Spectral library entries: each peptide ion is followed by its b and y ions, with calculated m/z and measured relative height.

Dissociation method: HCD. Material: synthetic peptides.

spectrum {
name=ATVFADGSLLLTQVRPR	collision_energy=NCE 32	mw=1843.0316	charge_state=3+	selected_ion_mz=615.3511
m=786.941 h=1.000 = b(15)^2
m=713.412 h=0.730 = y(13)^2
m=620.380 h=0.470 = y(11)^2
m=677.894 h=0.380 = y(12)^2
m=836.481 h=0.290 = y(15)^2
m=173.092 h=0.100 = b(2)
m=272.172 h=0.040 = y(2)
m=490.266 h=0.030 = b(5)
m=491.811 h=0.030 = y(8)^2
m=548.353 h=0.030 = y(9)^2
m=591.870 h=0.030 = y(10)^2
m=756.448 h=0.020 = y(6)
m=869.532 h=0.020 = y(7)
m=419.229 h=0.010 = b(4)
m=435.269 h=0.010 = y(7)^2
m=887.005 h=0.010 = y(16)^2
}

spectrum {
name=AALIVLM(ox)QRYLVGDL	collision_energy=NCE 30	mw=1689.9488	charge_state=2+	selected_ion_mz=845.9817
m=256.166 h=1.000 = b(3)
m=369.250 h=0.500 = b(4)
m=506.802 h=0.280 = b(9)^2
m=1223.645 h=0.270 = y(10)
m=1322.714 h=0.270 = y(11)
m=468.318 h=0.260 = b(5)
m=1110.561 h=0.190 = y(9)
m=1288.745 h=0.190 = b(11)
m=247.129 h=0.160 = y(2)
m=403.219 h=0.130 = y(4)
m=132.102 h=0.120 = y(1)
m=963.526 h=0.120 = y(8)
m=1175.661 h=0.110 = b(10)
m=588.334 h=0.100 = b(10)^2
m=304.150 h=0.090 = y(3)
m=835.467 h=0.090 = y(7)
m=1012.597 h=0.090 = b(9)
m=143.081 h=0.080 = b(2)
m=581.402 h=0.060 = b(6)
m=1387.813 h=0.060 = b(12)
m=1435.798 h=0.050 = y(12)
m=516.303 h=0.040 = y(5)
m=728.438 h=0.030 = b(7)
m=644.876 h=0.020 = b(11)^2
m=856.496 h=0.020 = b(8)
m=679.366 h=0.010 = y(6)
m=1444.834 h=0.010 = b(13)
}

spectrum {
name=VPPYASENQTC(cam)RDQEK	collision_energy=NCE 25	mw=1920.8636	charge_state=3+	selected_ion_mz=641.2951
m=863.378 h=1.000 = y(14)^2
m=197.128 h=0.150 = b(2)
m=733.320 h=0.030 = y(12)^2
m=814.852 h=0.030 = y(13)^2
m=911.905 h=0.030 = y(15)^2
m=697.802 h=0.010 = y(11)^2
}

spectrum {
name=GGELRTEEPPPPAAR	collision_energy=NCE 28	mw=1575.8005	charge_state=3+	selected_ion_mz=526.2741
m=353.206 h=1.000 = y(7)^2
m=872.411 h=0.820 = b(8)
m=511.299 h=0.770 = y(5)
m=608.352 h=0.630 = y(6)
m=485.235 h=0.370 = b(9)^2
m=304.679 h=0.360 = y(6)^2
m=414.246 h=0.290 = y(4)
m=533.762 h=0.290 = b(10)^2
m=705.404 h=0.240 = y(7)
m=743.368 h=0.160 = b(7)
m=256.153 h=0.140 = y(5)^2
m=969.464 h=0.090 = b(9)
m=436.709 h=0.070 = b(8)^2
m=667.365 h=0.070 = y(12)^2
m=513.278 h=0.060 = b(5)
m=244.093 h=0.050 = b(3)
m=115.050 h=0.040 = b(2)
m=582.288 h=0.040 = b(11)^2
m=610.823 h=0.040 = y(11)^2
m=614.326 h=0.040 = b(6)
m=731.886 h=0.030 = y(13)^2
m=175.119 h=0.020 = y(1)
m=372.188 h=0.020 = b(7)^2
m=357.177 h=0.010 = b(4)
m=834.447 h=0.010 = y(8)
}

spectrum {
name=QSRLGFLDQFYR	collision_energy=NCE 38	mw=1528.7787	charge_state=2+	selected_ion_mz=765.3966
m=613.309 h=1.000 = y(4)
m=917.484 h=0.830 = b(8)
m=1045.510 h=0.570 = y(8)
m=175.119 h=0.510 = y(1)
m=1158.594 h=0.260 = y(9)
m=728.336 h=0.190 = y(5)
m=841.420 h=0.180 = y(6)
m=372.199 h=0.170 = b(3)
m=988.489 h=0.120 = y(7)
m=689.373 h=0.100 = b(6)
m=338.182 h=0.090 = y(2)
m=802.457 h=0.090 = b(7)
m=485.251 h=0.080 = y(3)
m=216.098 h=0.070 = b(2)
m=1192.611 h=0.070 = b(10)
m=657.851 h=0.060 = y(10)^2
m=701.367 h=0.050 = y(11)^2
m=459.246 h=0.040 = b(8)^2
m=1355.674 h=0.040 = b(11)
m=542.305 h=0.030 = b(5)
m=523.275 h=0.020 = b(9)^2
m=401.732 h=0.010 = b(7)^2
}

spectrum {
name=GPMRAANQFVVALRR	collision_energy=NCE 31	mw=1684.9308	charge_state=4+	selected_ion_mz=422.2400
m=430.777 h=1.000 = y(7)^2
m=511.293 h=0.941 = y(13)^3
m=357.243 h=0.882 = y(6)^2
m=175.119 h=0.706 = y(1)
m=307.708 h=0.353 = y(5)^2
m=494.806 h=0.353 = y(8)^2
m=551.828 h=0.235 = y(9)^2
m=584.297 h=0.235 = b(6)
m=698.340 h=0.206 = b(7)
m=467.613 h=0.147 = y(12)^3
m=155.081 h=0.118 = b(2)
m=442.223 h=0.118 = b(4)
m=515.341 h=0.118 = y(4)
m=543.644 h=0.088 = y(14)^3
m=258.174 h=0.059 = y(4)^2
m=349.674 h=0.059 = b(7)^2
m=513.260 h=0.059 = b(5)
m=826.399 h=0.059 = b(8)
m=222.656 h=0.029 = y(3)^2
m=587.346 h=0.029 = y(10)^2
m=622.865 h=0.029 = y(11)^2
}

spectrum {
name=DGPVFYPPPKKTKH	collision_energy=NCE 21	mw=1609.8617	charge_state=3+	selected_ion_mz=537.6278
m=621.853 h=1.000 = y(10)^2
m=548.319 h=0.493 = y(9)^2
m=466.787 h=0.324 = y(8)^2
m=671.388 h=0.211 = y(11)^2
m=156.077 h=0.141 = y(1)
m=719.914 h=0.141 = y(12)^2
m=369.177 h=0.113 = b(4)
m=270.108 h=0.085 = b(3)
m=516.245 h=0.085 = b(5)
m=728.403 h=0.070 = b(13)^2
m=418.261 h=0.042 = y(7)^2
m=173.056 h=0.028 = b(2)
m=679.309 h=0.028 = b(6)
m=932.568 h=0.014 = y(8)
}

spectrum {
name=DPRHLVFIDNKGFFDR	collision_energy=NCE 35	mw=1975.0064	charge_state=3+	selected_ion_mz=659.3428
m=641.304 h=1.000 = y(5)
m=175.119 h=0.511 = y(1)
m=978.552 h=0.284 = b(8)
m=998.469 h=0.250 = y(8)
m=442.225 h=0.227 = y(7)^2
m=883.442 h=0.171 = y(7)
m=584.283 h=0.136 = y(4)
m=489.780 h=0.125 = b(8)^2
m=718.399 h=0.125 = b(6)
m=769.399 h=0.125 = y(6)
m=385.203 h=0.114 = y(6)^2
m=359.703 h=0.091 = b(6)^2
m=629.814 h=0.091 = y(10)^2
m=310.169 h=0.080 = b(5)^2
m=437.214 h=0.080 = y(3)
m=499.738 h=0.080 = y(8)^2
m=506.247 h=0.080 = b(4)
m=619.331 h=0.080 = b(5)
m=843.941 h=0.068 = b(14)^2
m=1093.579 h=0.068 = b(9)
m=556.280 h=0.057 = y(9)^2
m=1111.553 h=0.057 = y(9)
m=770.407 h=0.045 = b(13)^2
m=804.420 h=0.045 = y(13)^2
m=865.468 h=0.045 = b(7)
m=1258.621 h=0.045 = y(10)
m=213.087 h=0.034 = b(2)
m=290.146 h=0.034 = y(2)
m=433.238 h=0.034 = b(7)^2
}